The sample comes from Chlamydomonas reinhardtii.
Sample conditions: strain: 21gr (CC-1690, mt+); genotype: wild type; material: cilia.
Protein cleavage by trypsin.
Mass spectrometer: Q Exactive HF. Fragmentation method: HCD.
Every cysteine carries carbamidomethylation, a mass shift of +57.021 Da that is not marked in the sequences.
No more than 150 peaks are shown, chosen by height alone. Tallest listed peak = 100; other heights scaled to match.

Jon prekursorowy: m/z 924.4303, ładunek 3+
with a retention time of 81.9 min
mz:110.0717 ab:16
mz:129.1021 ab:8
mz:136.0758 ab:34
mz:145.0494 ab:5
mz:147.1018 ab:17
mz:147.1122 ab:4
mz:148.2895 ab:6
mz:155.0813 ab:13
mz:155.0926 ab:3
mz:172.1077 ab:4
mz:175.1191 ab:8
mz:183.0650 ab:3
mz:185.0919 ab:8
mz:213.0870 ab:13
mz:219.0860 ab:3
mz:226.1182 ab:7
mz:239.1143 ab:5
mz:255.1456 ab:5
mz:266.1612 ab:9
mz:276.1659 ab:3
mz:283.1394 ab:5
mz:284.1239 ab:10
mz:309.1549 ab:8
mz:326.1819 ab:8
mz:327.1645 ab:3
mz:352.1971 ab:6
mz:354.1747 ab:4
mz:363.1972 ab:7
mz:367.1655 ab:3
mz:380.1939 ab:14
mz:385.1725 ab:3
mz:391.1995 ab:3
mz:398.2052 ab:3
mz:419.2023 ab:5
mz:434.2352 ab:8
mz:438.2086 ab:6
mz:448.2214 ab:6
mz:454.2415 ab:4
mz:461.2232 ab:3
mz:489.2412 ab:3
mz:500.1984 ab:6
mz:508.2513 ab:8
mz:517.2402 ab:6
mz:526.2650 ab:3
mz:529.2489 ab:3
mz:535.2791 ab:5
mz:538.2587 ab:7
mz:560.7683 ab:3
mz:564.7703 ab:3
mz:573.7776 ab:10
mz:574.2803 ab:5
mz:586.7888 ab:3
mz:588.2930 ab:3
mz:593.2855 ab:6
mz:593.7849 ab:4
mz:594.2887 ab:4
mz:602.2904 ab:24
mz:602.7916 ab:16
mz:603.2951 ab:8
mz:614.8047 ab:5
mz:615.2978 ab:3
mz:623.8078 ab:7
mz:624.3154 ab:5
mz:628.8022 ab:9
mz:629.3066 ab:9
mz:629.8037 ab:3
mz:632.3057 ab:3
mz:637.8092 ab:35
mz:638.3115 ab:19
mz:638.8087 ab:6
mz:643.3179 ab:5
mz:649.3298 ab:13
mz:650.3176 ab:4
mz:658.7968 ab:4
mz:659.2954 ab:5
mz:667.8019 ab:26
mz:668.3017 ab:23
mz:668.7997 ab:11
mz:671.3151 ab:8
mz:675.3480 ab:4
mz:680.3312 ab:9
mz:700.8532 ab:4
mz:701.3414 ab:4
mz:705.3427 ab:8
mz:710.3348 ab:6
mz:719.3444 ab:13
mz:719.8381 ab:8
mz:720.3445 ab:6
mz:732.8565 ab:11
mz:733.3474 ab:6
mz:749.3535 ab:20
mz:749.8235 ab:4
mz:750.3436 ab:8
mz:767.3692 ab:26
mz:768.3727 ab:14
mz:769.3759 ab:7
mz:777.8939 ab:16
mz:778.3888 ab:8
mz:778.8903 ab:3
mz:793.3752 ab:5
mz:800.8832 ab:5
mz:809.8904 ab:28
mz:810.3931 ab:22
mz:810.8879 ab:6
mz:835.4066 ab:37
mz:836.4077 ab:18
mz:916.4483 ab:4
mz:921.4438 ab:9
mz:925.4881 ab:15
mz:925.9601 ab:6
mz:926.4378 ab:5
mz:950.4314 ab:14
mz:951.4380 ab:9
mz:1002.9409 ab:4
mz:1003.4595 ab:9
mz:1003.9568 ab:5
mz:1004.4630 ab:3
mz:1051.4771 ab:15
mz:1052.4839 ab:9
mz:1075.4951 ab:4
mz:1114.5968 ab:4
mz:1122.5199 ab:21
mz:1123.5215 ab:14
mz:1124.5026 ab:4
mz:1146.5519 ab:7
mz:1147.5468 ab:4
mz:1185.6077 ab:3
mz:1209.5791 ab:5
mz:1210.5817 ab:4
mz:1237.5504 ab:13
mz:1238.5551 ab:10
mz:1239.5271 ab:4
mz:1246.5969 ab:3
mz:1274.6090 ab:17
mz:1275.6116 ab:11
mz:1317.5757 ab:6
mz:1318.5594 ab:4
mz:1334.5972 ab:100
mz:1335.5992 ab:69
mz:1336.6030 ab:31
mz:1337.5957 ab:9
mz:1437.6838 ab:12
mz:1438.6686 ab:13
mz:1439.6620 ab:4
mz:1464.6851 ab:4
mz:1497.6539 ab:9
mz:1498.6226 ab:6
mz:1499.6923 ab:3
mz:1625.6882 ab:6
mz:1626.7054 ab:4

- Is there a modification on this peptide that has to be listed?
  None to report.

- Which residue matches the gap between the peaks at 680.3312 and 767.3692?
  The residue matching the gap of 87.0380 is serine (S), residue mass 87.0320.

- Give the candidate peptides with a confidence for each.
  #1 HKGDELSPGPGAGAYPDATDWNTASTR 99%

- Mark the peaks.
  175.1191 [y1 +R], 276.1659 [y2 +T], 363.1972 [y3 +S], 434.2352 [y4 +A], 535.2791 [y5 +T], 649.3298 [y6 +N], 835.4066 [y7 +W], 950.4314 [y8 +D], 1051.4771 [y9 +T], 1122.5199 [y10 +A], 1237.5504 [y11 +D], 1334.5972 [y12 +P], 667.8019 [y12 2+], 1497.6539 [y13 +Y], 1002.9409 [y20 2+], 266.1612 [b2 +HK], 438.2086 [b4 +GD], 284.1239 [b5 2+ +E], 680.3312 [b6 +L], 767.3692 [b7 +S], 921.4438 [b9 +PG], 461.2232 [b9 2+], 538.2587 [b11 2+ +PG], 1146.5519 [b12 +A], 573.7776 [b12 2+], 602.2904 [b13 2+ +G], 1274.6090 [b14 +A], 637.8092 [b14 2+], 1437.6838 [b15 +Y], 719.3444 [b15 2+], 632.3057 [y6-NH3], 517.2402 [y9-H2O 2+], 1317.5757 [y12-NH3], 658.7968 [y12-H2O 2+], 659.2954 [y12-NH3 2+], 749.3535 [b7-H2O], 750.3436 [b7-NH3], 529.2489 [b11-H2O 2+], 564.7703 [b12-H2O 2+], 593.2855 [b13-H2O 2+], 628.8022 [b14-H2O 2+], 710.3348 [b15-H2O 2+], 155.0813 [internal PG], 185.0919 [internal SP], 213.0870 [internal PD], 226.1182 [internal PGA], 283.1394 [internal GPGA], 309.1549 [internal PGPG], 354.1747 [internal PGAGA], 380.1939 [internal PGPGA], 385.1725 [internal PDAT], 500.1984 [internal PDATD], 110.0717 [immonium H], 136.0758 [immonium Y], 574.2803 [b12 2+ isotope], 593.7849 [b13-H2O 2+ isotope], 594.2887 [b13-H2O 2+ 2nd isotope], 602.7916 [b13 2+ isotope], 603.2951 [b13 2+ 2nd isotope], 629.3066 [b14-H2O 2+ isotope], 629.8037 [b14-H2O 2+ 2nd isotope], 638.3115 [b14 2+ isotope], 638.8087 [b14 2+ 2nd isotope], 668.3017 [y12 2+ isotope], 668.7997 [y12 2+ 2nd isotope], 768.3727 [b7 isotope], 769.3759 [b7 2nd isotope], 836.4077 [y7 isotope], 951.4380 [y8 isotope], 1052.4839 [y9 isotope], 1123.5215 [y10 isotope], 1147.5468 [b12 isotope], 1238.5551 [y11 isotope], 1275.6116 [b14 isotope], 1335.5992 [y12 isotope], 1336.6030 [y12 2nd isotope], 1337.5957 [y12 3rd isotope]